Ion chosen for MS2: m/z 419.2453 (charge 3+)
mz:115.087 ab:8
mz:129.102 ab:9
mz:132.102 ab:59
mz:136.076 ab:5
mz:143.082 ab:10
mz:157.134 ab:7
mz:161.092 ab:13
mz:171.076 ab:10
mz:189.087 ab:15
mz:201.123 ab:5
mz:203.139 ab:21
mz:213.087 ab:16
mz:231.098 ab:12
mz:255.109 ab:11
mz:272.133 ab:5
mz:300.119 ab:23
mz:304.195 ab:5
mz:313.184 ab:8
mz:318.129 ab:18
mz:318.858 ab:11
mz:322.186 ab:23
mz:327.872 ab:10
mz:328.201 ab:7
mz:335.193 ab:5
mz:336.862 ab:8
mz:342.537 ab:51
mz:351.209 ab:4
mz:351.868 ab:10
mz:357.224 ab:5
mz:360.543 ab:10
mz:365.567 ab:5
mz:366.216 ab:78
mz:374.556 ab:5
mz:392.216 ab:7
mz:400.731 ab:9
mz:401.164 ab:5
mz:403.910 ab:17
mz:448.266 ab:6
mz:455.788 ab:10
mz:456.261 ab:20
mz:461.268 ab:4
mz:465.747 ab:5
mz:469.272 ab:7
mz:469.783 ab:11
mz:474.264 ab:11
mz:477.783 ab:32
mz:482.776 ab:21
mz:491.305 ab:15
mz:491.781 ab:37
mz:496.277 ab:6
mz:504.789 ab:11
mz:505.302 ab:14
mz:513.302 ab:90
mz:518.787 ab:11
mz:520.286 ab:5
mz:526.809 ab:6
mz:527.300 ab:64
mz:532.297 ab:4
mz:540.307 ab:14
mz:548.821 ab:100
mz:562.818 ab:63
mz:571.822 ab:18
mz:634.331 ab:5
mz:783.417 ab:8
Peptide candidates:
1. DRIQRNKAAAL [secure]
Molecular formula: C52H94N20O16
Calculated monoisotopic mass: 1254.7157 Da
Bond coverage: 7 of 10
Protein match: Uracil-DNA glycosylase (UNG, P13051)
Protein positions: 72-82
Observed mass: 1254.714 Da
Order not shown by the fragments: D1-R2, I3-R5
Ions assigned: b9++ (527.300), b10++ (562.818), y1 (132.102), b8++ (491.781), b8-H2O++ (482.776), y2 (203.139), b7++ (456.261), b9-NH3++ (518.787), b2-NH3 (255.109), b6 (783.417), b6++ (392.216), a3 (357.224), b5++ (335.193), b2 (272.133)

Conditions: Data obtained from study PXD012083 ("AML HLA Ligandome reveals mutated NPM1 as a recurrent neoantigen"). The sample under study is from Homo sapiens. Experimental condition: clinical group: acute myeloid leukemia; extract: HLA-bound peptides (immunoprecipitation). No protease digestion was performed before the peptides were measured. For these spectra the fragmentation method was HCD.